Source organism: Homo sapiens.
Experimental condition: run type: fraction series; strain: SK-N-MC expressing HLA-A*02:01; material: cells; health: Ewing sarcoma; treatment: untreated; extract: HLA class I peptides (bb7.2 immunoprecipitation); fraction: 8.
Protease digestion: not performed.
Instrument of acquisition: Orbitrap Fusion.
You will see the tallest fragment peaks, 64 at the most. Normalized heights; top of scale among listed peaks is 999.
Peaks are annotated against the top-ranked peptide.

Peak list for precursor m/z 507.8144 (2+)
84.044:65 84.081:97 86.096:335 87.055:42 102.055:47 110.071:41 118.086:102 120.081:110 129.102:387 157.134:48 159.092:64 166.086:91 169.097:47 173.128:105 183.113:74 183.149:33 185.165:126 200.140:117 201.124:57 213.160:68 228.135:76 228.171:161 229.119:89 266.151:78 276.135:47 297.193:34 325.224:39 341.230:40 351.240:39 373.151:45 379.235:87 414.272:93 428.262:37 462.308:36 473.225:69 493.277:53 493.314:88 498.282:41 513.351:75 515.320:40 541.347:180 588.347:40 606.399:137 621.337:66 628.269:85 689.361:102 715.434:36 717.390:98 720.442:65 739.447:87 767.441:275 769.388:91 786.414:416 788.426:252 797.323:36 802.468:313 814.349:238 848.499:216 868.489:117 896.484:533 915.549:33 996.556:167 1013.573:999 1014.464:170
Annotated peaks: 84.08 imm(K-NH3), 86.10 imm(L/I), 118.09 y1, 185.17 a2, 213.16 b2, 414.27 y4, 515.32 y5, 715.43 y7, 802.47 y8, 915.55 y9
Peptide: VLSSLTPAKV (confidence 90%)
Modifications: none | Formula: C46H83N11O14 | Calculated mass: 1013.6121 Da | Mass error: +2.1 ppm | Explained intensity: 15% | Backbone bonds with an ion: 6 of 9 | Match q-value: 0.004 | Protein: Metastasis-associated protein MTA1 (MTA1, Q13330) | Location: 559-568 | Protein's organism: Homo sapiens | Precursor neutral mass: 1013.614 Da | Stretches of unproven order: S4-L5, P7-K9
Probably mixed in: KVPPAINQF/2 at m/z 507.29, with 166.09 y1, 228.17 b2, 325.22 b3, 493.31 b5, 606.40 b6, 689.36 y6, 720.44 b7, 786.41 y7, 848.50 b8